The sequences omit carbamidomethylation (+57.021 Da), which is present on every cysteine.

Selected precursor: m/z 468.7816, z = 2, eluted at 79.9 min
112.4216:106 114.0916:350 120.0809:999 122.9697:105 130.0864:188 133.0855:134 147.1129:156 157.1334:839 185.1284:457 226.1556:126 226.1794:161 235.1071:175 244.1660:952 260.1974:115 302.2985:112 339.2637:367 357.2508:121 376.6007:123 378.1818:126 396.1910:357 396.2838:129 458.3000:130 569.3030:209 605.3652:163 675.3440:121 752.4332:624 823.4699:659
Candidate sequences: {"IAFFTLPK": "99%"}
Modifications: none
Chemical formula: C48H73N9O10
Calculated mass: 935.5480 Da
Precursor error: +0.6 ppm
Observed mass: 935.549 Da
Peak labels: 120.0809 -> imm(F) | 244.1660 -> y_2 | 157.1334 -> a_2 | 823.4699 -> y_7 | 752.4332 -> y_6 | 185.1284 -> b_2 | 396.1910 -> internal FFT | 130.0864 -> y_1-17 | 605.3652 -> y_5 | 147.1129 -> y_1 | 458.3000 -> y_4 | 226.1556 -> y_2-18 | 378.1818 -> internal FFT-18 | 357.2508 -> y_3

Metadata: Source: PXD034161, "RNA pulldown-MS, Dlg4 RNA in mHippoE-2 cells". The sample derives from Mus musculus. The sample: strain: mHippoE-2; material: hippocampal cell line lysate; extract: RNA pulldown, streptavidin-agarose, biotin elution. The proteins were cleaved with trypsin. The instrument was Q Exactive HF.